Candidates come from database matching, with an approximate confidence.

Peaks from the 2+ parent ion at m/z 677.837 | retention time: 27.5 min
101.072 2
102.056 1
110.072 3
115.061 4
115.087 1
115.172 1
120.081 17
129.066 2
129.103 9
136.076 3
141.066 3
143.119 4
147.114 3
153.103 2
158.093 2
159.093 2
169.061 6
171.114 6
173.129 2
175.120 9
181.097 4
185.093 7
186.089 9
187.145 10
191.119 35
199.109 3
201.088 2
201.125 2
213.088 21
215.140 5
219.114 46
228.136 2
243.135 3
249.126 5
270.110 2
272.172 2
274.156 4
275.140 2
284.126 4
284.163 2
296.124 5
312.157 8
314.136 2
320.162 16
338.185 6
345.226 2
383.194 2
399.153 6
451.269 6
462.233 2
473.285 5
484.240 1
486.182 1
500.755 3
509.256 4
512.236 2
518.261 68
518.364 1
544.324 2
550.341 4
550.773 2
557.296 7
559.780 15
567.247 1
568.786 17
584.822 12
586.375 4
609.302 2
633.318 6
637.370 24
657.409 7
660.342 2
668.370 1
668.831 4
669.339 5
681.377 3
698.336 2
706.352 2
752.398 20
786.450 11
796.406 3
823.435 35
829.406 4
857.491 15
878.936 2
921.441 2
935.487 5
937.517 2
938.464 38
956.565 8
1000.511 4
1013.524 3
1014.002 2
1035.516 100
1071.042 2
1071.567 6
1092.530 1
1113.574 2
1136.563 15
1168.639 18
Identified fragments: imm. F at 120.08; imm. Y at 136.08; y1-NH3 at 158.09; int. TP-CO at 171.11; y1 at 175.12; int. TP-H2O at 181.10; int. PD-CO at 185.09; a2 at 191.12; int. TP at 199.11; int. PD at 213.09; b2 at 219.11; int. FT at 249.13; int. PDA at 284.13; int. TPD-H2O at 296.12; int. TPD at 314.14; b3 at 320.16; y2 at 338.19; int. PDAD at 399.15; y3 at 451.27; int. PDADS at 486.18; y9-H2O^2 at 509.26; y9^2 at 518.26; y4 at 550.34; y10-H2O^2 at 559.78; y10^2 at 568.79; y11-H2O^2 at 633.32; y5 at 637.37; precursor-H2O^2 at 668.83; precursor-H2O^2 iso1 at 669.34; y6 at 752.40; y7 at 823.44; y8-NH3 at 921.44; y8 at 938.46; y9 at 1035.52; y10 at 1136.56
Proposed peptide: AFTPDADSVIYR
Assignment confidence: 99%
Runners-up: none
Modifications: none; Molecular formula: C61H91N15O20; Calculated monoisotopic mass: 1353.6565 Da; Explained intensity: 69%; Bonds covered: 10 of 11; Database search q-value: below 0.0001; Protein match: ABC transporter ATP-binding protein (C3Y92_18655, A0A4P6HSN8); Protein positions: 379-390; Observed mass: 1353.659 Da; Residues the ladder does not order: A1-F2
Apparently also in the isolation window: GQPDVAEALQVAR, 2+, precursor 677.36. Ions: b2 at 186.09; y3 at 345.23; y4 at 473.29; y5 at 586.38; y6 at 657.41; y7 at 786.45; y8 at 857.49; y11 at 1168.64

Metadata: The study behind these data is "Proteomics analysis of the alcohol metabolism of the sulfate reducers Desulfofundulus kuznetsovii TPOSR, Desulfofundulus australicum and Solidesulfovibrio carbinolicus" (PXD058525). Sample conditions: material: cells; genotype: wild type; treatment: electron donor: methanol; dose: 20 mM; medium: sulfate basal medium with cobalt and vitamin B12; time: mid-exponential phase. The sample was digested using trypsin. Recorded with HCD fragmentation (instrument: Orbitrap Exploris 480).